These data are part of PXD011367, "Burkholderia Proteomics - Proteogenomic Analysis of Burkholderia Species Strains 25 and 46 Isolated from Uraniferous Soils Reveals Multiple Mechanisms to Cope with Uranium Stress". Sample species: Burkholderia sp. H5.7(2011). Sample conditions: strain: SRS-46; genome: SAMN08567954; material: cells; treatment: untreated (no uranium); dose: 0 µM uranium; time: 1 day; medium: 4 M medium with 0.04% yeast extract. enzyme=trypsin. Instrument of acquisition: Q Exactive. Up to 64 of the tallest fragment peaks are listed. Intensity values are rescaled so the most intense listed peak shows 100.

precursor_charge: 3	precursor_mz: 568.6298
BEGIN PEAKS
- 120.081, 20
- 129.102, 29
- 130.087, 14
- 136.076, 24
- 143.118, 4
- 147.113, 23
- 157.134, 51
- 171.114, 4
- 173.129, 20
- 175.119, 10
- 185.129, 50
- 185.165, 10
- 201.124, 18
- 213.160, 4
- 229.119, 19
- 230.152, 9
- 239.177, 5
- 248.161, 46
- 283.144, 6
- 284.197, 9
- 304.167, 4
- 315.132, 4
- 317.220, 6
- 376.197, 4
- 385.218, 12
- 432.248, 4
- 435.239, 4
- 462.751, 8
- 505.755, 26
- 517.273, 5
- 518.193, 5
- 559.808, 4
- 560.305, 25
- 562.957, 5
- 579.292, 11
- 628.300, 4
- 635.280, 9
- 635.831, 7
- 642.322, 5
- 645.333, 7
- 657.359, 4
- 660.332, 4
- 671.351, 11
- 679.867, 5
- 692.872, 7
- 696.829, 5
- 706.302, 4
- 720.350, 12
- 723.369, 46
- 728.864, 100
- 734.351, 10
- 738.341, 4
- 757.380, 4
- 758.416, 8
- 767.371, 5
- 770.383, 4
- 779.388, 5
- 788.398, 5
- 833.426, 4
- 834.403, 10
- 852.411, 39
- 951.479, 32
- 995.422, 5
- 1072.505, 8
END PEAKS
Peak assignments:
imm F 120.081
y1-H2O 129.102
y1-NH3 130.087
y1 147.113
y2-H2O 230.152
y2 248.161
b3 385.218
b9²⁺ 505.755
precursor-NH3³⁺ 562.957
b10²⁺ 579.292
b11²⁺ 635.831
b6 642.322
y12²⁺ 660.332
b12²⁺ 671.351
b13-NH3²⁺ 720.350
b13²⁺ 728.864
b14-H2O²⁺ 770.383
b14²⁺ 779.388
Proposed peptide: RLDAGERPDFLADTK
Probability correct: 99%
Alternative assignments: none
Bond coverage: 8 of 14
Measured neutral mass: 1702.868 Da
Order taken from the database: R1-D3, A4-E6, R7-D9
Apparently also in the isolation window: ALVEYGADAVK [z=2] - b2 185.129, b3 284.197, y3 317.220, y4 432.248, y6 560.305, y7 723.369, y8 852.411, y9 951.479